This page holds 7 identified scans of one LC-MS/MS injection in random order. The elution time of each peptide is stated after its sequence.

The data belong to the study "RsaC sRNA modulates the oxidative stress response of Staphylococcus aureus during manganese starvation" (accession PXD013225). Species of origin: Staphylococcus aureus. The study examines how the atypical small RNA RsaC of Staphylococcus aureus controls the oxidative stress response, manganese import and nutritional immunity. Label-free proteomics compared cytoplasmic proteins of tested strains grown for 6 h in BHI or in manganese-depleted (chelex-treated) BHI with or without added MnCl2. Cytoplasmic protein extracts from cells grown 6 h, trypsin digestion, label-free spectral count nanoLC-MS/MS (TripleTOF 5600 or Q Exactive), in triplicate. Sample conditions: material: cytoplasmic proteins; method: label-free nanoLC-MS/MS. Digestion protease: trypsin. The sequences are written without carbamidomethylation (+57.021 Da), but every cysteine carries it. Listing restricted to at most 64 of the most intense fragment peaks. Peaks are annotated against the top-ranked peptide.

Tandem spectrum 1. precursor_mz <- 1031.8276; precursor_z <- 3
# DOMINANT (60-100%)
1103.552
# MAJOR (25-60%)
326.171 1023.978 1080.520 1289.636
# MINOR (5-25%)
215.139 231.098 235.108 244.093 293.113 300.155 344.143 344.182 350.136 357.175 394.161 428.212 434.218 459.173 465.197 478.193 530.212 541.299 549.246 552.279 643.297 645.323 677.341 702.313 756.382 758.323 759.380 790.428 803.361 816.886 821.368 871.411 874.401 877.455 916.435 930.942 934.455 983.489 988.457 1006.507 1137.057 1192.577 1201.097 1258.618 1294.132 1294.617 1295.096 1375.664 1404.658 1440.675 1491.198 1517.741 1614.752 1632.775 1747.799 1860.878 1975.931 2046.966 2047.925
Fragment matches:
ion	m/z
b2	215.139
int. TE	231.098
int. YA	235.108
int. DQ	244.093
int. EY	293.113
int. LAD	300.155
b3-H2O	326.171
int. DLD	344.143
b3	344.182
int. YAD	350.136
int. DQL	357.175
int. TEY	394.161
int. ADQL	428.212
y3	434.218
int. DLDD	459.173
int. TEYA	465.197
int. YADQ	478.193
y4	549.246
y9++	552.279
y10++	645.323
y5	677.341
y12++	759.380
y6	790.428
b7-H2O	803.361
y13++	816.886
b7	821.368
y14++	874.401
y7	877.455
b8-H2O	916.435
y15++	930.942
b8	934.455
y16++	988.457
y8	1006.507
y17++	1023.978
y18++	1080.520
y9	1103.552
y19++	1137.057
y20-NH3++	1192.577
y20++	1201.097
y21++	1258.618
y10	1289.636
y22++	1294.132
y23++	1375.664
y11	1404.658
y12	1517.741
y13-H2O	1614.752
y13	1632.775
y14	1747.799
y15	1860.878
y16	1975.931
y17	2046.966
Suggested sequence: ITEYADQLLADLDDLDWPESLKDMQR
Chance of being right: 99%
tR = 141.4 min

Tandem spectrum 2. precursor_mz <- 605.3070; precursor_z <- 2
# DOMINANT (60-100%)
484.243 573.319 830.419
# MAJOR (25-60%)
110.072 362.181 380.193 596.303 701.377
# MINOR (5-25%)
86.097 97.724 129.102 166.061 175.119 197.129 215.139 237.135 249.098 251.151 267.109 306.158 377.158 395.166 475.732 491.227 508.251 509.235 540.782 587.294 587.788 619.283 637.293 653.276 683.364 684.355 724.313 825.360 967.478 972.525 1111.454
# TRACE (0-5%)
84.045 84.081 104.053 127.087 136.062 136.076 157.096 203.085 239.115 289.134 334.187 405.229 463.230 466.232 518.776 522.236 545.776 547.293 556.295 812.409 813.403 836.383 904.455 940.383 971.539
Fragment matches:
ion	m/z
imm. E-H2O	84.045
imm. L/I	86.097
imm. M	104.053
imm. H	110.072
y1	175.119
a2	215.139
int. HE-CO	239.115
int. HE-H2O	249.098
int. IH	251.151
int. HE	267.109
y2-NH3	289.134
y2	306.158
b3-H2O	362.181
int. HEQ-H2O	377.158
b3	380.193
int. HEQ	395.166
y3	405.229
y8-NH3++	475.732
y8++	484.243
b4-H2O	491.227
int. IHEQ	508.251
b4	509.235
y9++	540.782
y5-NH3	556.295
y5	573.319
p-H2O++	596.303
b5-H2O	619.283
b5	637.293
y6-NH3	684.355
y6	701.377
y7-H2O	812.409
y7	830.419
b8	904.455
y8	967.478
Suggested sequence: EIHEQPAVMR
Chance of being right: 99%
Probable co-eluting peptide: VGNDTAMEMSR (2+, m/z 605.76): b2 157.096, y4 522.236, y5 653.276, y6 724.313, y7 825.360, y8 940.383, y10 1111.454
tR = 55.7 min

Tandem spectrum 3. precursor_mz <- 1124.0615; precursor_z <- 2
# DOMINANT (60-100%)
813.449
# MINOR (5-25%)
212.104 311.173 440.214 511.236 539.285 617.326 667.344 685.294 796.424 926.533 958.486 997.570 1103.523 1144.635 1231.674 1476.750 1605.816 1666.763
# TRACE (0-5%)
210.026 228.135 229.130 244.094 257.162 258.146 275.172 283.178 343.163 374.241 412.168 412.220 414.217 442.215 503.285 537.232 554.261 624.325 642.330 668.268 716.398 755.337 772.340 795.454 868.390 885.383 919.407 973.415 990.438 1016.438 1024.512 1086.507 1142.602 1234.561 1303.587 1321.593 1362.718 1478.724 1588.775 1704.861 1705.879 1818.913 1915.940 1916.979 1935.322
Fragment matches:
ion	m/z
int. PN	212.104
int. VQ	228.135
int. EN	244.094
y2-H2O	257.162
y2-NH3	258.146
y2	275.172
int. PNV	311.173
int. NVE	343.163
y3	374.241
int. PNVE	440.214
int. MPNV	442.215
y4	503.285
int. PVNEV	539.285
int. PNVEN	554.261
y5	617.326
b6-H2O	624.325
b6	642.330
int. PVNEVQ	667.344
int. PNVENM	685.294
y6	716.398
y7-NH3	796.424
y7	813.449
b8-NH3	868.390
y8	926.533
y17++	958.486
y9	997.570
y10	1144.635
y11	1231.674
b12-H2O	1303.587
b12	1321.593
y12	1362.718
y13	1476.750
y14-NH3	1588.775
y14	1605.816
y15	1704.861
y16	1818.913
Suggested sequence: ISMPNVENMSFAIPVNEVQK
Chance of being right: 99%
tR = 133.8 min

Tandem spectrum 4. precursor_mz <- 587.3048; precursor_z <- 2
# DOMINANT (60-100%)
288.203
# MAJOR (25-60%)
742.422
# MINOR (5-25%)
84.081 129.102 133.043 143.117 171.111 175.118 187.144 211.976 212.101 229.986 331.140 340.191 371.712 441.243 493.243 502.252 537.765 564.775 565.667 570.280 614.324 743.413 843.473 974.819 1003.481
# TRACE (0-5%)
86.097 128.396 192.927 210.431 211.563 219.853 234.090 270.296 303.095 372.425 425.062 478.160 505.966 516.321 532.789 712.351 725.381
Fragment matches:
ion	m/z
imm. K-NH3	84.081
y1-H2O	129.102
imm. C(cam)	133.043
a2	143.117
b2	171.111
b3	331.140
y6++	371.712
y8-H2O++	493.243
y8++	502.252
y4	516.321
y9++	537.765
y6-NH3	725.381
y6	742.422
y7	843.473
y8	1003.481
Suggested sequence: VACTPENVRK
Chance of being right: 99%
tR = 29.6 min

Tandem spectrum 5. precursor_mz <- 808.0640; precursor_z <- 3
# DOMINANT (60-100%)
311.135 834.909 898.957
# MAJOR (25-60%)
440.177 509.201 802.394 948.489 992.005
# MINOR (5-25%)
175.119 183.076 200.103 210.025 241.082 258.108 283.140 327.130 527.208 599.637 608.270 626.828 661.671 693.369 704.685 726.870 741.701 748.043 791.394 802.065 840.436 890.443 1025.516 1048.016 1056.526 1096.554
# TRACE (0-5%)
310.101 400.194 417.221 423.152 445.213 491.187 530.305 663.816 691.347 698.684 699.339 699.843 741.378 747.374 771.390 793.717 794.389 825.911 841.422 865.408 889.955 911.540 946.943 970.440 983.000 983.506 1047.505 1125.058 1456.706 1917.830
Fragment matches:
ion	m/z
y1	175.119
b2	183.076
int. AQ	200.103
int. QE	258.108
a3	283.140
b3	311.135
y3-NH3	400.194
y3	417.221
b4-NH3	423.152
b4	440.177
b5-H2O	509.201
b5	527.208
y4	530.305
b6-H2O	608.270
y10++	626.828
b12++	663.816
y11++	691.347
y5	693.369
b13++	699.339
b13++ isotope	699.843
y18+++	704.685
y12++	726.870
y19+++	747.374
y13++	791.394
p-H2O+++	802.065
p-NH3+++	802.394
y14++	834.909
y6	840.436
b16++	865.408
y15-H2O++	889.955
y15-NH3++	890.443
y15++	898.957
b17++	946.943
y16++	948.489
b9	970.440
y17-H2O++	983.000
y17-H2O++ isotope	983.506
y17++	992.005
y8	1025.516
y18-NH3++	1048.016
y18++	1056.526
y9	1096.554
Suggested sequence: (-17.03)-QAQESVKSEAERAGQFYINQR
Chance of being right: 99%
tR = 117.2 min

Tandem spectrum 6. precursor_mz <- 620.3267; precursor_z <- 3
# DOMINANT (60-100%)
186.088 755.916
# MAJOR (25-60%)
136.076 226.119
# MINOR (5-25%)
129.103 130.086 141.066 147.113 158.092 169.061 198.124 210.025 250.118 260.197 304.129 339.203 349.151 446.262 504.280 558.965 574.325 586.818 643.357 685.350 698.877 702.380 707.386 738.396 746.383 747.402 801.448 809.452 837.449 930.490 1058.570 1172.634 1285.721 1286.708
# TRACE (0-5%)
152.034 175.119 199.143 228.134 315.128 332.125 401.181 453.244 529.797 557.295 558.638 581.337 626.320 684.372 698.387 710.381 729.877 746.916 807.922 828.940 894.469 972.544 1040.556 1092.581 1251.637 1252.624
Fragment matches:
ion	m/z
y1-H2O	129.103
y1-NH3	130.086
imm. Y	136.076
y1	147.113
a2	158.092
b2-NH3	169.061
b2	186.088
int. PQ-CO	198.124
int. PQ	226.119
int. LN	228.134
y2	260.197
int. QGE	315.128
b3-NH3	332.125
int. PQL	339.203
b3	349.151
y4	446.262
int. PQLN	453.244
y13+++	504.280
y9++	529.797
y5-NH3	557.295
y14+++	558.638
y5	574.325
y10++	586.818
y11++	643.357
y6-H2O	684.372
y6-NH3	685.350
y12-H2O++	698.387
y12-NH3++	698.877
y6	702.380
y12++	707.386
int. PQLNKE	710.381
y13-H2O++	746.916
y13-NH3++	747.402
y13++	755.916
y7	801.448
y14-NH3++	828.940
y14++	837.449
y15++	894.469
y8	930.490
y10	1172.634
y11	1285.721
Suggested sequence: ANYPQLNKEVQQGEIK
Chance of being right: 99%
tR = 85.3 min

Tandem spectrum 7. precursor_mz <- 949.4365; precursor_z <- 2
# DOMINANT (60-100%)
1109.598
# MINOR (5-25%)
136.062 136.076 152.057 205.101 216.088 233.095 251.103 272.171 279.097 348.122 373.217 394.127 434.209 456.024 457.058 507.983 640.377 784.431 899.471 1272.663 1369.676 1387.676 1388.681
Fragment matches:
ion	m/z
imm. Y	136.076
a2	205.101
b2	233.095
int. DY-CO	251.103
y2	272.171
int. DY	279.097
b3	348.122
y3	373.217
int. DYD	394.127
y6	640.377
y8	784.431
y9	899.471
y11	1109.598
y12	1272.663
y13-H2O	1369.676
y13	1387.676
y13 isotope	1388.681
Suggested sequence: TMDYDYPLDGSPAVTPR
Chance of being right: 99%
tR = 109.8 min